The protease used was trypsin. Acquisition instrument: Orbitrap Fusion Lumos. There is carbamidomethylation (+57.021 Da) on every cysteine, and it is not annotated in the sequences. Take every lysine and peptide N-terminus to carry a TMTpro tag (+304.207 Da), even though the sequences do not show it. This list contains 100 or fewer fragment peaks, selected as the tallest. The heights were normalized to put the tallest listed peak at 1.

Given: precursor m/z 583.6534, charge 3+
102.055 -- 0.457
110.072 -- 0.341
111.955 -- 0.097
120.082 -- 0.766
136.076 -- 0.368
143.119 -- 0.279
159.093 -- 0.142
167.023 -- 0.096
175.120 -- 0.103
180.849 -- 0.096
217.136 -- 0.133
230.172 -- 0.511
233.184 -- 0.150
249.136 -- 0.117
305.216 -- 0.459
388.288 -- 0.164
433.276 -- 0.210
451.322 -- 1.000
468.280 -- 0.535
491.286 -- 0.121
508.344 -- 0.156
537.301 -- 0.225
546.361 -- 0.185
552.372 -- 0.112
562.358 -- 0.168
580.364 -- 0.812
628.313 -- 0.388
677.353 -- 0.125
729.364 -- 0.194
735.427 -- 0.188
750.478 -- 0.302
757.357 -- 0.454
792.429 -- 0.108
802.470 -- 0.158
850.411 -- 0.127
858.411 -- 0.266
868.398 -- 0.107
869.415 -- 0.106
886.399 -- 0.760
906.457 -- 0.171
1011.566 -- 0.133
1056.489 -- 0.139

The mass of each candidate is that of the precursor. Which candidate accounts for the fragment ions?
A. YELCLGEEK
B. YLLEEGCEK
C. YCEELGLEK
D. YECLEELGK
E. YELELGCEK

C

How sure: 0.99
Peak assignments:
451.322  y1 +K
580.364  y2 +E
750.478  y4 +GL
468.280  b1 +Y
628.313  b2 +C
757.357  b3 +E
886.399  b4 +E
1056.489  b6 +LG
562.358  y2-H2O
868.398  b4-H2O
729.364  a3
102.055  imm. E
136.076  imm. Y
305.216  intact tag